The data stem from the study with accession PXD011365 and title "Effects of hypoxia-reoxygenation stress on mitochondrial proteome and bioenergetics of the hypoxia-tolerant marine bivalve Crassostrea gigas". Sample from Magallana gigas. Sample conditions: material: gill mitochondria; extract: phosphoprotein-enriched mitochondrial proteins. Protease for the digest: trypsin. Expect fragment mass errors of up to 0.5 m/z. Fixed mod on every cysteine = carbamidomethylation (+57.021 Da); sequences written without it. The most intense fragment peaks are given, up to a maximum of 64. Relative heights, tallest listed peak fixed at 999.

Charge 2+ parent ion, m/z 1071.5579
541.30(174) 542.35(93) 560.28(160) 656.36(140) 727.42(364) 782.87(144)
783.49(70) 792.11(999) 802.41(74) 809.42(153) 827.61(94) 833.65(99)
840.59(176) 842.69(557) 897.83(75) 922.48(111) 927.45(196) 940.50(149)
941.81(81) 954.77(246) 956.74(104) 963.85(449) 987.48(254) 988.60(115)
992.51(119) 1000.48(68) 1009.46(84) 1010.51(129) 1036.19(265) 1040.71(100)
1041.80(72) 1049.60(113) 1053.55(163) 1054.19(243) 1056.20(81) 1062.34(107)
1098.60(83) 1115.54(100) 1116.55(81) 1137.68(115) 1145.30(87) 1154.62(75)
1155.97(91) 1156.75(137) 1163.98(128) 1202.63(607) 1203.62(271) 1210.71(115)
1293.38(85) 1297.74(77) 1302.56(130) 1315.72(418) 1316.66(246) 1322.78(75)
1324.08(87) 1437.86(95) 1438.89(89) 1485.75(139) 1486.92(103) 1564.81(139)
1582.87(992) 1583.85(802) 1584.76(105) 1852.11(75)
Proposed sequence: TDLETPGLLSQFIADLHSGK
Confidence in the match: near certain
Not ruled out: none in contention
PTMs: none | Bonds covered: 13 of 19 | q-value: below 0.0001
Identified fragments: {"792.11": "y15²⁺", "1582.87": "y15", "1583.85": "y15 iso1", "1202.63": "y11", "842.69": "y16²⁺", "963.85": "y18²⁺", "1315.72": "y12", "727.42": "y7", "1203.62": "y11 iso1", "987.48": "y9", "1316.66": "y12 iso1", "840.59": "y8", "541.30": "y5", "560.28": "b5", "809.42": "b8-H2O", "940.50": "b9", "656.36": "y6", "1485.75": "y14", "1302.56": "b12", "1137.68": "b11-H2O", "988.60": "y9 iso1", "922.48": "b9-H2O", "1486.92": "y14 iso1", "1115.54": "y10", "833.65": "y16-H2O²⁺", "1009.46": "b10-H2O", "1098.60": "y10-NH3", "1116.55": "y10 iso1", "1297.74": "y12-H2O", "1852.11": "b17"}